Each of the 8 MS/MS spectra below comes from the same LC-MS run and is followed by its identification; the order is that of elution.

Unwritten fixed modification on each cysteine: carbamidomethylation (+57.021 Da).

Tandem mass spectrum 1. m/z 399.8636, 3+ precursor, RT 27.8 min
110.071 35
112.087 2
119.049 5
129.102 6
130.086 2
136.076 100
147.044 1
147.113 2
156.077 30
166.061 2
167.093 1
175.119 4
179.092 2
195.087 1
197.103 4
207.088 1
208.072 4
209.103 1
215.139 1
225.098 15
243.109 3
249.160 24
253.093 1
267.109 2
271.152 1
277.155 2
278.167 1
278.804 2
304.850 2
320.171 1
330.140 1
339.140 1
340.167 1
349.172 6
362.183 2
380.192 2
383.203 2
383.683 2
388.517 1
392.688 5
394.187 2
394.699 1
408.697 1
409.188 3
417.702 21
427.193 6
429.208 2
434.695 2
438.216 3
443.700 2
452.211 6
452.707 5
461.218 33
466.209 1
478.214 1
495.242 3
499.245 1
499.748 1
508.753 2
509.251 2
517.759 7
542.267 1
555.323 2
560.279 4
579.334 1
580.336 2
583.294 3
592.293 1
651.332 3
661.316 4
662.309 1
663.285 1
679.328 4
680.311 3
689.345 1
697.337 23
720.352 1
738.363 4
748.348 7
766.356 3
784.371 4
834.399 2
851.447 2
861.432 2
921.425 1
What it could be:
#1 YLSHNRPSSH (confidence 99%)
Precursor mass error: +0.3 ppm | Share of listed intensity explained: 75%
Ion assignments: {"136.076": "imm Y", "110.071": "imm H", "461.218": "y8++", "156.077": "y1", "249.160": "a2", "697.337": "y6", "417.702": "y7++", "225.098": "y2-H2O", "517.759": "y9++", "349.172": "y6++", "452.211": "y8-H2O++", "427.193": "y4", "452.707": "y8-NH3++", "679.328": "y6-H2O", "583.294": "y5", "680.311": "y6-NH3", "495.242": "int(SHNR)", "243.109": "y2", "277.155": "b2", "394.187": "precursor-NH3+++", "509.251": "y9-NH3++", "834.399": "y7", "508.753": "y9-H2O++", "112.087": "imm R-NH3", "278.804": "y7+++", "271.152": "int(NR)", "339.140": "int(SHN)", "330.140": "y3", "340.167": "y6-H2O++", "408.697": "y7-H2O++", "921.425": "y8"}

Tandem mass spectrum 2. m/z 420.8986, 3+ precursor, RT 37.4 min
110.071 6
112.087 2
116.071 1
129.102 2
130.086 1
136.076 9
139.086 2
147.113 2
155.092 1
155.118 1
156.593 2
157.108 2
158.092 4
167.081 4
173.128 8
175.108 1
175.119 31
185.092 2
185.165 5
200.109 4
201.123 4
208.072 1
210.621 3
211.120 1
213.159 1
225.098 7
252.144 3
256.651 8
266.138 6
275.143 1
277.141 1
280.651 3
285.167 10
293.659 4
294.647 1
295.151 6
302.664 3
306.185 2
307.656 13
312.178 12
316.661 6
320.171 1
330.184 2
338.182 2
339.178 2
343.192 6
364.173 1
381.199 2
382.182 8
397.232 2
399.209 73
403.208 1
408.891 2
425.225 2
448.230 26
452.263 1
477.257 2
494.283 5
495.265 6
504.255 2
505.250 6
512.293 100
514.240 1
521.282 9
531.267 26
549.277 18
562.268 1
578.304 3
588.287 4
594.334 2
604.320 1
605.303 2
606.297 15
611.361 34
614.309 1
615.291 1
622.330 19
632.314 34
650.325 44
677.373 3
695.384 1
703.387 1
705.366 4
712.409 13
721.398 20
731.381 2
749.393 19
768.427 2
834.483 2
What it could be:
#1 RAGYTTVISHR (confidence 99%)
Precursor mass error: +0.4 ppm | Share of listed intensity explained: 83%
Ion assignments: {"512.293": "y4", "399.209": "y3", "650.325": "b6", "632.314": "b6-H2O", "611.361": "y5", "175.119": "y1", "448.230": "b4", "531.267": "b5-H2O", "721.398": "a7", "622.330": "a6", "749.393": "b7", "549.277": "b5", "712.409": "y6", "312.178": "y2", "285.167": "b3", "136.076": "imm Y", "521.282": "a5", "382.182": "y3-NH3", "256.651": "y4++", "173.128": "int(TV-CO)", "225.098": "int(SH)", "110.071": "imm H", "316.661": "b6-H2O++", "266.138": "b5-H2O++", "295.151": "y2-NH3", "495.265": "y4-NH3", "494.283": "y4-H2O", "185.165": "int(VI-CO)", "200.109": "y3++", "201.123": "int(TV)", "158.092": "y1-NH3", "112.087": "imm R-NH3", "594.334": "y5-NH3", "157.108": "y1-H2O", "381.199": "y3-H2O", "338.182": "int(ISH)", "731.381": "b7-H2O", "306.185": "y5++", "156.593": "y2++", "211.120": "b2-NH3", "213.159": "int(VI)", "320.171": "int(ISH-H2O)", "695.384": "y6-NH3", "275.143": "b5++"}

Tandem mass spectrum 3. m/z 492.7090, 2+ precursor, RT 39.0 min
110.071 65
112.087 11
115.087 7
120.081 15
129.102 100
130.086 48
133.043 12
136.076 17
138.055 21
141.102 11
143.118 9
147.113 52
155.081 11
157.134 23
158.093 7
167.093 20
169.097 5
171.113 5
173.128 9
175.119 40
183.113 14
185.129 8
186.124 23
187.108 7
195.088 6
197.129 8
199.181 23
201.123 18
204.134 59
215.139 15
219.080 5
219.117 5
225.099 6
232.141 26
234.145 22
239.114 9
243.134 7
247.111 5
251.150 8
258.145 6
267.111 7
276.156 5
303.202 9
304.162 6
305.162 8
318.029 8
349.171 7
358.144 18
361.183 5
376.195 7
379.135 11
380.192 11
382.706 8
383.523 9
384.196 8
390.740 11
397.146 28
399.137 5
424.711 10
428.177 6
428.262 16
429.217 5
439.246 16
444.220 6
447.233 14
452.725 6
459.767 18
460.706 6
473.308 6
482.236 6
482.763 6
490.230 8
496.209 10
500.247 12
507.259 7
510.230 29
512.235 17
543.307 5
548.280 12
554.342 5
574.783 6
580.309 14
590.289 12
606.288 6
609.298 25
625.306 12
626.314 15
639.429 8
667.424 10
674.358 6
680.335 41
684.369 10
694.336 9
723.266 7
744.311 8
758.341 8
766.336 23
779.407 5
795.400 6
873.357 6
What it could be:
#1 AM(ox)FEEGER (confidence 90%)
Precursor mass error: +1.6 ppm | Share of listed intensity explained: 10%
Ion assignments: {"175.119": "y1", "766.336": "y6", "120.081": "imm F", "155.081": "b2-CH4SO", "112.087": "imm R-NH3", "490.230": "y4", "158.093": "y1-NH3", "460.706": "precursor-CH4SO++", "304.162": "y2", "361.183": "y3", "219.080": "b2"}

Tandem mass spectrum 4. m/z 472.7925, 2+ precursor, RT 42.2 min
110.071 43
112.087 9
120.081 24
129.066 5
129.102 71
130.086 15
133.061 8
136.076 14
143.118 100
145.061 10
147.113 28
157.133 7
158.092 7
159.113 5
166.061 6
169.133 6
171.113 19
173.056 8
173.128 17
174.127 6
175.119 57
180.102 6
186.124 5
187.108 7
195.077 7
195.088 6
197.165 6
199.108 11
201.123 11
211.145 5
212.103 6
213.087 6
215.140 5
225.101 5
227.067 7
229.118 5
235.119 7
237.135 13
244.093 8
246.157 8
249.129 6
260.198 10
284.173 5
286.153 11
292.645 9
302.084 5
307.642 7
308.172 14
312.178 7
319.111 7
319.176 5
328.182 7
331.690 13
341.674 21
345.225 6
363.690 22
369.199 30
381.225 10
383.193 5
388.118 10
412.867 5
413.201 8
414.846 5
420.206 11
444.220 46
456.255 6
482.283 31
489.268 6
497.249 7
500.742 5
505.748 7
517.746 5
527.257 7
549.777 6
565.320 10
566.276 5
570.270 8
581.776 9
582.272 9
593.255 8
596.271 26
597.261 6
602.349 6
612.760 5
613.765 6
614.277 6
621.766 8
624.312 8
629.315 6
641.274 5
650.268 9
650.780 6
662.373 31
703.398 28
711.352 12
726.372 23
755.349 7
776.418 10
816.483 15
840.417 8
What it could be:
#1 KLTIDQVK (confidence 90%)
Precursor mass error: +0.2 ppm | Share of listed intensity explained: 14%
Ion assignments: {"129.102": "y1-H2O", "703.398": "y6", "147.113": "y1", "816.483": "y7", "130.086": "y1-NH3", "489.268": "y4", "602.349": "y5"}
Probably mixed in: GLQEM(ox)NPM(ox)LGHR, 3+, precursor 472.22. Ions: b2 171.113, y1 175.119, y2 312.178, y3 369.199, y4 482.283, y5 629.315, y6 726.372, y7 840.417

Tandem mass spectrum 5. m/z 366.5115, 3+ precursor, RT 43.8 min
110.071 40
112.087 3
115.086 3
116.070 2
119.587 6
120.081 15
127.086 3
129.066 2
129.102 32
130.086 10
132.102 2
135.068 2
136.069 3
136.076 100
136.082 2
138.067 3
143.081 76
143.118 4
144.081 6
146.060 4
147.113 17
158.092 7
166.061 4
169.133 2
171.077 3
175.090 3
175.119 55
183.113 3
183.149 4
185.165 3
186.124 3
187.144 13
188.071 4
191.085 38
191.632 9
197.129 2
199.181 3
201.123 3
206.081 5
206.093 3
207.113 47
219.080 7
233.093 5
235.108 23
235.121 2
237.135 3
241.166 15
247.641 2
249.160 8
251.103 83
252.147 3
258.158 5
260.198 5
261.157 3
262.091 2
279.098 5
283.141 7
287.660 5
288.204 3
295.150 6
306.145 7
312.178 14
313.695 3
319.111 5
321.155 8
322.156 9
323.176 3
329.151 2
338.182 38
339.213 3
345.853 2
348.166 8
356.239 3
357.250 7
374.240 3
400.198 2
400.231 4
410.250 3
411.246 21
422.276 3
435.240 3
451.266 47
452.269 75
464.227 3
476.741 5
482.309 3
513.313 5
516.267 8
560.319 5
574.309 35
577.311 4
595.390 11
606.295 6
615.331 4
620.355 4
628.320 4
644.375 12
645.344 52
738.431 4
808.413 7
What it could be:
#1 SMAYAYVHR (confidence 99%)
Precursor mass error: +0.2 ppm | Share of listed intensity explained: 34%
Ion assignments: {"136.076": "imm Y", "175.119": "y1", "645.344": "y5", "110.071": "imm H", "191.085": "a2", "574.309": "y4", "411.246": "y3", "312.178": "y2", "158.092": "y1-NH3", "219.080": "b2", "306.145": "int(AYA)", "808.413": "y6", "295.150": "y2-NH3", "287.660": "y4++", "628.320": "y5-NH3", "112.087": "imm R-NH3", "323.176": "y5++", "400.198": "int(YVH)"}

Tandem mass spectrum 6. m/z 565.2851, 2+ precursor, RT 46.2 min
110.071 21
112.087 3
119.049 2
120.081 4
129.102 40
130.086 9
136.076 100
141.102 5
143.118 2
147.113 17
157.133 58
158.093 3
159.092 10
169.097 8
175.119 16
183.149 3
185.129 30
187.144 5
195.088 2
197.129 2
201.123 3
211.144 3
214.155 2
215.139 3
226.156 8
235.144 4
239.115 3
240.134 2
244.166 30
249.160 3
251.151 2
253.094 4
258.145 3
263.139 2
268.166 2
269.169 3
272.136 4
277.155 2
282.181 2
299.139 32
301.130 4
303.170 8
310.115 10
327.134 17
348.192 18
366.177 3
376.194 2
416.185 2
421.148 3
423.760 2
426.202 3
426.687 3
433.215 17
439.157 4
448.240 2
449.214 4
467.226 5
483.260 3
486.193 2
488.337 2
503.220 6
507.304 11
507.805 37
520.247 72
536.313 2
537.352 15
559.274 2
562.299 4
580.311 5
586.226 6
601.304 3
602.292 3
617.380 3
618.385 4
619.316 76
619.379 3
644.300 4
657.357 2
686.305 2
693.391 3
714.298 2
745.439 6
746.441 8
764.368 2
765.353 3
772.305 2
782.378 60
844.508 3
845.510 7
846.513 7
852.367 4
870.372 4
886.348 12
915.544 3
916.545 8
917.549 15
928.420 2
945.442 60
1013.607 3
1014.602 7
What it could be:
#1 AIYYVSGSNR (confidence 99%)
Precursor mass error: -0.6 ppm | Share of listed intensity explained: 57%
Ion assignments: {"136.076": "imm Y", "619.316": "y6", "520.247": "y5", "945.442": "y8", "782.378": "y7", "157.133": "a2", "299.139": "int(YY-CO)", "185.129": "b2", "348.192": "b3", "433.215": "y4", "327.134": "int(YY)", "175.119": "y1", "503.220": "y5-NH3", "235.144": "int(YV-CO)", "272.136": "y2-NH3", "602.292": "y6-NH3", "426.202": "int(YYV)", "601.304": "y6-H2O", "765.353": "y7-NH3", "112.087": "imm R-NH3", "249.160": "int(IY-CO)", "158.093": "y1-NH3", "416.185": "y4-NH3", "928.420": "y8-NH3", "376.194": "y3", "277.155": "int(IY)", "764.368": "y7-H2O", "263.139": "int(YV)"}

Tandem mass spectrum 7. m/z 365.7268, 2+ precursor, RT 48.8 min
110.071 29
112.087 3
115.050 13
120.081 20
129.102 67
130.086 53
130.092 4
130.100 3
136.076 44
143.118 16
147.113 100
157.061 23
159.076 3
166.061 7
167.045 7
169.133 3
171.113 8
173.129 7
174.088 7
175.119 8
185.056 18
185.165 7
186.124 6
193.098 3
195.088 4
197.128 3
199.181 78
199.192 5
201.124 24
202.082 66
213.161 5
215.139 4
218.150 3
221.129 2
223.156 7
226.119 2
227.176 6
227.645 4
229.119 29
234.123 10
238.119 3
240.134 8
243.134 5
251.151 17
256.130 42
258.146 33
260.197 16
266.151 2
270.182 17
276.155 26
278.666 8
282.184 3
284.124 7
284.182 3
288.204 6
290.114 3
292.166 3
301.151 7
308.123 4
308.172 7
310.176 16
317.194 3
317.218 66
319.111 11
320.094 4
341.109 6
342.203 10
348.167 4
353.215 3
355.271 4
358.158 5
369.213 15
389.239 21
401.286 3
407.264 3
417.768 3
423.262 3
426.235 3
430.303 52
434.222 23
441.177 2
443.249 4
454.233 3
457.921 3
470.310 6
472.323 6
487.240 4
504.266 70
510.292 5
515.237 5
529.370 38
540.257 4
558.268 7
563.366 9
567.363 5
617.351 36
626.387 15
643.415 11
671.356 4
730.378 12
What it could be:
#1 SNVLGLK (confidence 99%)
Precursor mass error: +0.8 ppm | Share of listed intensity explained: 38%
Ion assignments: {"147.113": "y1", "129.102": "y1-H2O", "202.082": "b2", "317.218": "y3", "130.086": "y1-NH3", "430.303": "y4", "529.370": "y5", "185.056": "b2-NH3", "270.182": "int(VLG)", "260.197": "y2", "626.387": "y6-NH3", "643.415": "y6", "301.151": "b3", "174.088": "a2", "284.124": "b3-NH3", "454.233": "b5-NH3"}

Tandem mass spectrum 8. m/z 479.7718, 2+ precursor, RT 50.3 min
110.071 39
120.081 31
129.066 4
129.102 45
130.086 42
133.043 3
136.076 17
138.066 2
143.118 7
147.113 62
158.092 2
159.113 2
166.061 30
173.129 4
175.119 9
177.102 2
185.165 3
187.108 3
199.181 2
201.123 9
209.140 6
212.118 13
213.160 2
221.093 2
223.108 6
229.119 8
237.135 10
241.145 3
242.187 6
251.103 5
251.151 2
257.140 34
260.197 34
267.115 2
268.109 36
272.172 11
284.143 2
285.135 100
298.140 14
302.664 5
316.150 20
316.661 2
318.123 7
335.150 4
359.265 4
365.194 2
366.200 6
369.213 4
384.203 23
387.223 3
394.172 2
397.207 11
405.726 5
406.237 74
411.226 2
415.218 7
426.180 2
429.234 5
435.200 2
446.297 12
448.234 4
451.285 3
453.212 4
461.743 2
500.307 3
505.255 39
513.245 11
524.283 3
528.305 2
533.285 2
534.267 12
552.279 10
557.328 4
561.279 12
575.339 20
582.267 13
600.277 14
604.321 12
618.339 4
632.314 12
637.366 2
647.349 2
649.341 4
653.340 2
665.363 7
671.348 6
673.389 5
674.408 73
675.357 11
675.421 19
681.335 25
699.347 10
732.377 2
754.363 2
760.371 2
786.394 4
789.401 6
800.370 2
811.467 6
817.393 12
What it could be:
#1 FHVESVLK (confidence 99%)
Precursor mass error: +0.7 ppm | Share of listed intensity explained: 65%
Ion assignments: {"285.135": "b2", "406.237": "y7++", "674.408": "y6", "147.113": "y1", "129.102": "y1-H2O", "130.086": "y1-NH3", "110.071": "imm H", "257.140": "a2", "260.197": "y2", "120.081": "imm F", "681.335": "b6-H2O", "384.203": "b3", "575.339": "y5", "316.150": "int(VES)", "600.277": "b5", "298.140": "int(VES-H2O)", "582.267": "b5-H2O", "446.297": "y4", "513.245": "b4", "699.347": "b6", "237.135": "int(HV)", "201.123": "int(VE-CO)", "229.119": "int(VE)", "415.218": "int(VESV)", "242.187": "y2-H2O", "209.140": "int(HV-CO)", "671.348": "a6", "811.467": "y7", "429.234": "int(ESVL)", "359.265": "y3", "453.212": "int(HVES)", "557.328": "y5-H2O", "185.165": "int(VL-CO)", "187.108": "int(SV)", "213.160": "int(VL)", "159.113": "int(SV-CO)"}
Probably mixed in: AREFGAQGIGLCR, 3+, precursor 478.91. Ions: y1 175.119, y2 335.150, y3 448.234, y4 505.255, b5 561.279, y5 618.339, b6 632.314, y6 675.357, b7 760.371, b8 817.393

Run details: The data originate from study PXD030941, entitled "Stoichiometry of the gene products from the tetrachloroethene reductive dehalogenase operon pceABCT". The sample comes from Dehalobacter restrictus. Protein cleavage by trypsin. Spectra were acquired by HCD fragmentation; the instrument was Orbitrap Exploris 480.